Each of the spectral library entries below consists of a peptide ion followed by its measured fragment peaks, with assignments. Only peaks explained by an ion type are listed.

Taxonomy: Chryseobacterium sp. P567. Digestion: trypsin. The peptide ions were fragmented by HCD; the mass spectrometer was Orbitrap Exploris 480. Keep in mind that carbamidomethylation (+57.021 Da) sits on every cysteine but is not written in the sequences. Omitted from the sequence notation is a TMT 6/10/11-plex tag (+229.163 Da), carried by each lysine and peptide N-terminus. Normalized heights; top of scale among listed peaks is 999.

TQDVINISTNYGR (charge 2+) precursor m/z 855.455
136.076 111 imm. Y
158.092 99 y1-NH3
175.119 249 y1
230.170 536 tag ion
232.140 70 y2
303.223 146 a1
331.218 287 b1
378.177 98 y3-NH3
395.203 65 y3
459.276 136 b2
492.220 81 y4-NH3
574.303 999 b3
673.371 476 b4
697.325 155 y6
786.455 320 b5
810.406 115 y7
846.448 330 p-H2O++
900.497 420 b6
907.428 73 y8-NH3
924.452 285 y8
1013.582 207 b7
1037.536 293 y9
1100.613 99 b8
1136.604 682 y10
1251.632 229 y11
1315.706 67 b10
1362.664 69 y12-NH3
1379.690 248 y12
Posterior probability: 0.90
Alternatives: TQDVINLSTNYGR (confidence 0.10)